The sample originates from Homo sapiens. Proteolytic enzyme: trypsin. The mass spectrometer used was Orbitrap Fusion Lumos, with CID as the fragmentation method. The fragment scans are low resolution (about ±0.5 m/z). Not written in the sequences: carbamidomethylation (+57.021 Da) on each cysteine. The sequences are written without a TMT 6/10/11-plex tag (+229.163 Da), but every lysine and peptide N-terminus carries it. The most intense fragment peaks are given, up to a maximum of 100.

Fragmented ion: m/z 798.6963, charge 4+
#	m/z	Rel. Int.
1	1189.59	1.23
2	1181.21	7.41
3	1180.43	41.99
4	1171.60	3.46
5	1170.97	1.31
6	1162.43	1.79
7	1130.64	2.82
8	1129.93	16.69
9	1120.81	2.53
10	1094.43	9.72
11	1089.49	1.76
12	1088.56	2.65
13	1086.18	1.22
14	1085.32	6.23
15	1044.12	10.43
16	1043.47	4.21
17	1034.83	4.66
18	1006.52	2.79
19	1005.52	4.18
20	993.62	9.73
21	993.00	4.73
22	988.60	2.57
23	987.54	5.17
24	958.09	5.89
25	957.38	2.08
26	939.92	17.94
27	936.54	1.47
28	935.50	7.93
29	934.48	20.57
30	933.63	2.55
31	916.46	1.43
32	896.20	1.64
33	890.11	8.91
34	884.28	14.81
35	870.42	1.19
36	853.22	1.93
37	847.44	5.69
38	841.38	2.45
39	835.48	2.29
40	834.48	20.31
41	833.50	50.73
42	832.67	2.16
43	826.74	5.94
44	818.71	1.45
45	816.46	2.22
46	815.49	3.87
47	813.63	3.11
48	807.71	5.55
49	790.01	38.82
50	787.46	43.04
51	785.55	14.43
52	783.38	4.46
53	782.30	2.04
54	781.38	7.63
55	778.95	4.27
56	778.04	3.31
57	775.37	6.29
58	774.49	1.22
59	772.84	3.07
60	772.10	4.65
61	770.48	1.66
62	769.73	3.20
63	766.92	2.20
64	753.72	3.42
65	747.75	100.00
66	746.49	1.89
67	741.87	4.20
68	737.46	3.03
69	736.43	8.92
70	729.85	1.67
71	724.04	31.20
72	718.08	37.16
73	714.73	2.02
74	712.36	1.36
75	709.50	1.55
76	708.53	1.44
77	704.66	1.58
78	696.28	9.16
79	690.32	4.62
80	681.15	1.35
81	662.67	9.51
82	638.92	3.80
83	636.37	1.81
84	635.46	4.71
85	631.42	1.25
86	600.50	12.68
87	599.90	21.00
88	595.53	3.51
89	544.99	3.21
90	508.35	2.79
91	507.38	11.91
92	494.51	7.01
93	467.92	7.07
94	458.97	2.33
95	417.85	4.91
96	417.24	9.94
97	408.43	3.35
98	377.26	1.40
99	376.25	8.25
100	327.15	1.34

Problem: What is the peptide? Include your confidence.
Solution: DLLNGVKPQDIDFATTATPTQMK
Est. probability: 99%

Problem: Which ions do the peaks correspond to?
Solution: 376.25 is y1 | 377.26 is y1 M+1 | 417.24 is y5(2+) | 507.38 is y2 | 508.35 is y2 M+1 | 599.90 is b7(2+) | 635.46 is y3 | 636.37 is y3 M+1 | 736.43 is y4 | 737.46 is y4 M+1 | 815.49 is y5-H2O | 833.50 is y5 | 834.48 is y5 M+1 | 884.28 is b12(2+) | 934.48 is y6 | 935.50 is y6 M+1 | 987.54 is y7-H2O | 988.60 is y7-H2O M+1 | 1005.52 is y7 | 1006.52 is y7 M+1 | 1088.56 is y8-H2O | 1089.49 is y8-H2O M+1 | 1094.43 is b16(2+) | 1129.93 is b17(2+) | 1180.43 is b18(2+)

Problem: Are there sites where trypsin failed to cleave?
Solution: None were missed.

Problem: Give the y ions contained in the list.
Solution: y1, y2, y3, y4, y5, y6 and y7.

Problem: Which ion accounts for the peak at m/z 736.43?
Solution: That peak, m/z 736.43, is y4: the last 4 residues (TQMK), charge 1+.